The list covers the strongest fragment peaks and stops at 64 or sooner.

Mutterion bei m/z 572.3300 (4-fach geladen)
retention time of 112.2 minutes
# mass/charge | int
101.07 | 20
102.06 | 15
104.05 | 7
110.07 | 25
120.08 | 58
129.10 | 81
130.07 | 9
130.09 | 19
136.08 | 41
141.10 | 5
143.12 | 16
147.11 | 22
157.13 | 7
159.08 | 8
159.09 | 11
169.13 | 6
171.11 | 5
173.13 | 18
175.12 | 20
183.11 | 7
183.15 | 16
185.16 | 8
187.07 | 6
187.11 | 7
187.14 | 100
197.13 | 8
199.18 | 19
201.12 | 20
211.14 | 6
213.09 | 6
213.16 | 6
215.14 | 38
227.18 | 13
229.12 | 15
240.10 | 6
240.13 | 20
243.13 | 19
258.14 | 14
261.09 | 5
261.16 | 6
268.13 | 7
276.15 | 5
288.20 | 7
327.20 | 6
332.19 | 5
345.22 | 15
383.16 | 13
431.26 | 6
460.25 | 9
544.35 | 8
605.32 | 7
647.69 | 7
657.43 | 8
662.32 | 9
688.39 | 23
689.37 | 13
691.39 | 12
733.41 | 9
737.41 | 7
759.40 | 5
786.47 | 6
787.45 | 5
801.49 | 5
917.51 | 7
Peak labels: y1 +K 147.11, y2 +E 276.15, y5 +ETV 605.32, y6 +K 733.41, y12++ 737.41, y17+++ 691.39, b2 +TL 215.14, y1-H2O 129.10, y1-NH3 130.09, y2-H2O 258.14, b2-H2O 197.13, a2 187.14, imm(Q) 101.07, imm(E) 102.06
Proposed peptides:
1) TLLEEKVKLEEQLKETVEK, probability 90%
Molecular formula: C101H176N24O35; Theoretical neutral mass: 2285.2730 Da; Intensity explained: 38%; Cleavages seen: 6 of 18; Organism: Homo sapiens; Neutral mass: 2285.291 Da

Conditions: The specimen is from Homo sapiens. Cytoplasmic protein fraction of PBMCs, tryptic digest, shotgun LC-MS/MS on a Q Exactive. The sample: material: peripheral blood mononuclear cells; treatment: inflammatory stimulation plus dexamethasone; extract: cytoplasmic proteins. The peptides result from digestion with trypsin. Fragmentation was done with HCD.